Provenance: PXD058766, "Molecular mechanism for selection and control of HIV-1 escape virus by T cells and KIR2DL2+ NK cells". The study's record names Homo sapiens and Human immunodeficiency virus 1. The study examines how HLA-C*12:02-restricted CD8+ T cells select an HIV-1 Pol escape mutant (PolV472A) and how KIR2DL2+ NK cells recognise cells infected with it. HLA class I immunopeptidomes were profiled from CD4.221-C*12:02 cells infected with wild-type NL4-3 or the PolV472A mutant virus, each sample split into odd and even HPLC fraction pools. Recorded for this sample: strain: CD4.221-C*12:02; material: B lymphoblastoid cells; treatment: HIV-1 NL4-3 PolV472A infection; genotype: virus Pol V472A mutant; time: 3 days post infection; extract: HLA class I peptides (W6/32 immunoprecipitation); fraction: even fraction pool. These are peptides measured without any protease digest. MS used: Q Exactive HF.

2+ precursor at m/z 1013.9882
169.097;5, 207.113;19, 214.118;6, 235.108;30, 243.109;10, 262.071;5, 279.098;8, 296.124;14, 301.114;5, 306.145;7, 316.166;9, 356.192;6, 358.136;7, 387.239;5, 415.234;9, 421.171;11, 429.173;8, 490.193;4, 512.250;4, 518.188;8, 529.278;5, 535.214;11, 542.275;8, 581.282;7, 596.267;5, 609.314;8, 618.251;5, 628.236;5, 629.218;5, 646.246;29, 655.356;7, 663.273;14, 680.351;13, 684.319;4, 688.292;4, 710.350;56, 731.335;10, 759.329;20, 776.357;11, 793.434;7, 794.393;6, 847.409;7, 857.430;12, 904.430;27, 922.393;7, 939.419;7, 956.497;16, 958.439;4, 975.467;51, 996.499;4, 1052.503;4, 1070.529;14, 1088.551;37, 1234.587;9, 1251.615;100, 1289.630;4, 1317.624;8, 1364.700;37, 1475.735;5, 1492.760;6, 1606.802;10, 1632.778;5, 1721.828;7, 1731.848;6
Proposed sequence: YAADNQIYIAGHPAFVNY
Estimated probability: 99%
Competing matches: none
Formula: C95H131N23O27; Bonds covered: 13 of 17; Protein: Heterogeneous nuclear ribonucleoprotein L (HNRNPL, P14866); Position in protein: 156-173; Taxon: Homo sapiens; Measured neutral mass: 2025.962 Da; Residues whose order the peaks leave open: Y1-A2, P13-F15, N17-Y18
Fragment assignments: y(2) (296.124), y(6) (710.350), y(7) (847.409), y(8) (904.430), y(9) (975.467), y(10) (1088.551), y(11) (1251.615), y(12) (1364.700), y(13) (1492.760), y(14) (1606.802), y(15) (1721.828), b(2) (235.108), b(3) (306.145), b(4) (421.171), b(5) (535.214), b(6) (663.273), b(7) (776.357), b(8) (939.419), b(9) (1052.503), b(12) (1317.624), b(15) (1632.778), b(16) (1731.848), y(2)-NH3 (279.098), y(5)-NH3 (596.267), y(9)-NH3 (958.439), y(11)-NH3 (1234.587), y(13)-NH3 (1475.735), b(5)-NH3 (518.188), b(6)-NH3 (646.246), b(7)-NH3 (759.329), b(8)-NH3 (922.393), b(16)-H2O²⁺ (857.430), a(2) (207.113), a(12) (1289.630), int(PA) (169.097), int(VN) (214.118), int(NQ) (243.109), int(ADN) (301.114), int(PAF) (316.166), int(NQI) (356.192), int(DNQ) (358.136), int(PAFV) (415.234), int(ADNQ) (429.173), int(PAFVN) (529.278)